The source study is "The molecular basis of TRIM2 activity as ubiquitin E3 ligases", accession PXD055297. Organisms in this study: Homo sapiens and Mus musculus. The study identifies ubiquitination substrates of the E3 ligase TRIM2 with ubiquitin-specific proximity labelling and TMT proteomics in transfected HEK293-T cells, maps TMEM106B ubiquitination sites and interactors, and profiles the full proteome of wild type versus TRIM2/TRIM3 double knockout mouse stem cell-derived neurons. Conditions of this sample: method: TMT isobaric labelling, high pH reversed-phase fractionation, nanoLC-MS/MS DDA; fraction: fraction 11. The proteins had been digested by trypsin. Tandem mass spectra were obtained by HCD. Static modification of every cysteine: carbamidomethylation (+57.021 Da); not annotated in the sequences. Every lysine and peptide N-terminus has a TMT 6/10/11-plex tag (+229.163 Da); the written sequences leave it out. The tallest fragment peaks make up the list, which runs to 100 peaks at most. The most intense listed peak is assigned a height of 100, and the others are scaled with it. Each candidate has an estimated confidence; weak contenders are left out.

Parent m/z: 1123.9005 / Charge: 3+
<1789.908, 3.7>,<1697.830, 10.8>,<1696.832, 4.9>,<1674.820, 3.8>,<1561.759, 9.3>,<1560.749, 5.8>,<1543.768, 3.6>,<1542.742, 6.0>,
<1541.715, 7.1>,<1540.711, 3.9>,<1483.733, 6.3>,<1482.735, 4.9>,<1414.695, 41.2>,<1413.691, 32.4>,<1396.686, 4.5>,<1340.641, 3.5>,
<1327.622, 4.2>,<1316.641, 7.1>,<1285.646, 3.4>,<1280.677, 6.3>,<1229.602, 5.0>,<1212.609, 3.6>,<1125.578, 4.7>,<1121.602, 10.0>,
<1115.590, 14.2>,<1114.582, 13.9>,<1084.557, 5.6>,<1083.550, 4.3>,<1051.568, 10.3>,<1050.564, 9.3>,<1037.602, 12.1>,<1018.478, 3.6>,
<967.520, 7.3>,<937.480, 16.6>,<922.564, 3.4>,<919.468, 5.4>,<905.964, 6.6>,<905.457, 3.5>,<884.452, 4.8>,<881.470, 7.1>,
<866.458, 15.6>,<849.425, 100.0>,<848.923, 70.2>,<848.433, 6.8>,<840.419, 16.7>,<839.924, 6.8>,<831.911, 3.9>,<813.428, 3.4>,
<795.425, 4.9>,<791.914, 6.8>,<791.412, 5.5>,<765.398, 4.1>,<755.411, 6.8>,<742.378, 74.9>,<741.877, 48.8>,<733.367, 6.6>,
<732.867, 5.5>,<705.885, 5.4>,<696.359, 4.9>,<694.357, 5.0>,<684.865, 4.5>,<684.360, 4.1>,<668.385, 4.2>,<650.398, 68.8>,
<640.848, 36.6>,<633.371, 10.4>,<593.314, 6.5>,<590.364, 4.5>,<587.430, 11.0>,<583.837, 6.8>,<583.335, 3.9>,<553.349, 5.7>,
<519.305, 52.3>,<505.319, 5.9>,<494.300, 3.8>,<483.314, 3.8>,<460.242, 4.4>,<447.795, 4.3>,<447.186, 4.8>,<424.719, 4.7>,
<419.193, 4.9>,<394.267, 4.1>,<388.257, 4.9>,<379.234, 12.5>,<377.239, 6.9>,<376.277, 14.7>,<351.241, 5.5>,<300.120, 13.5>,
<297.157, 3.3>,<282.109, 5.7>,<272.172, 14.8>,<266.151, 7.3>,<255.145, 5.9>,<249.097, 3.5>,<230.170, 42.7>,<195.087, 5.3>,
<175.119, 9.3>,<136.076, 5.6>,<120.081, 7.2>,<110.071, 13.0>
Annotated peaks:
175.119 y1
272.172 y2
553.349 y5
650.398 y6
866.458 y8
967.520 y9
1114.582 y10
1229.602 y11
1316.641 y12
1413.691 y13
1560.749 y14
587.430 b1
388.257 b3(2+)
922.564 b4
1037.602 b5
519.305 b5(2+)
583.335 b6(2+)
1280.677 b7
640.848 b7(2+)
684.360 b8(2+)
1482.735 b9
741.877 b9(2+)
791.412 b10(2+)
1696.832 b11
848.923 b11(2+)
905.457 b12(2+)
255.145 y2-17
633.371 y6-17
1212.609 y11-17
1396.686 y13-17
1542.742 y14-18
1543.768 y14-17
732.867 b9-18(2+)
733.367 b9-17(2+)
839.924 b11-18(2+)
840.419 b11-17(2+)
266.151 int(PPA)
282.109 int(PSD-18)
300.120 int(PSD)
379.234 int(PPAL)
447.186 int(FPSD)
120.081 immonium F
230.170 cleaved tag
684.865 b8(2+) iso1
742.378 b9(2+) iso1
791.914 b10(2+) iso1
849.425 b11(2+) iso1
905.964 b12(2+) iso1
1115.590 y10 iso1
1414.695 y13 iso1
1483.733 b9 iso1
1561.759 y14 iso1
Putative peptide: KTSFDQDSDVDIFPSDFTSEPPALPR (high)
Formula: C145[13C]8H231N33[15N]2O50 | Calculated monoisotopic mass: 3368.6818 Da | Precursor error: -0.6 ppm | Intensity explained: 76% | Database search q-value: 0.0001 | From protein: DNA topoisomerase 2-beta (Top2b, Q64511) | Location: 1561-1586 | Order taken from the database: T2-S3, S19-E20, P22-L24